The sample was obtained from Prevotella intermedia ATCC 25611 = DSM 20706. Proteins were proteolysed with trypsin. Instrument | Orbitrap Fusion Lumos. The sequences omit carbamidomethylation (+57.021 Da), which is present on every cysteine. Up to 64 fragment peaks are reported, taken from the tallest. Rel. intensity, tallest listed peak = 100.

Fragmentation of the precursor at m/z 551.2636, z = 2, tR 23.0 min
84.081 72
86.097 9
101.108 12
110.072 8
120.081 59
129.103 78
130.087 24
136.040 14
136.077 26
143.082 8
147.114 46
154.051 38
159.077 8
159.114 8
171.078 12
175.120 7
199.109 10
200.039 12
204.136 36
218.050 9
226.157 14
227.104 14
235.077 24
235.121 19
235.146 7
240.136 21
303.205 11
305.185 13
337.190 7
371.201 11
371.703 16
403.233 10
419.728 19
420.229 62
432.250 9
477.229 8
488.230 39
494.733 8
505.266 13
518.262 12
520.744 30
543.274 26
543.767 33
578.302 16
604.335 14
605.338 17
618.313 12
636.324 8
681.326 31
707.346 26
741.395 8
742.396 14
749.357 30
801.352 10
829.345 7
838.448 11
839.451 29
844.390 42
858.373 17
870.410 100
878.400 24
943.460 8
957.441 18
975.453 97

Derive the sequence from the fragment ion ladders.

The neutral mass calculated from the precursor m/z 551.2636 and charge 2+ is 1100.513 Da.

y ladder, read from the C-terminal end, beginning with water plus a proton (19.018):
y1 147.114: +128.096 = K
y2 204.136: +57.022 = G
y4 403.233: +199.097 = a gap that could be A + Q
y5 518.262: +115.029 = D
y6 681.326: +163.064 = Y
y7 844.390: +163.064 = Y
y8 943.460: +99.070 = V
MH+ - last y ion: 158.06 = a gap that could be A + S, or G + T

These steps get as far as [gap 158.06]VYYD[gap 199.097]GK, leaving the gaps open.

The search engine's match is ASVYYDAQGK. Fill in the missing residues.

Gap 158.06 -> AS (158.069)
Gap 199.097 -> AQ (199.096)
Peptide mass: 1100.514 Da (calculated).

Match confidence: 0.99
Fragment ions:
ion	m/z
Imm-K-NH3	84.081
Imm-K	101.108
y1-H2O	129.103
y1-NH3	130.087
Imm-Y	136.077
y1	147.114
b2	159.077
y2	204.136
b3-H2O	240.136
y4	403.233
y5	518.262
y6	681.326
y7	844.390
y8	943.460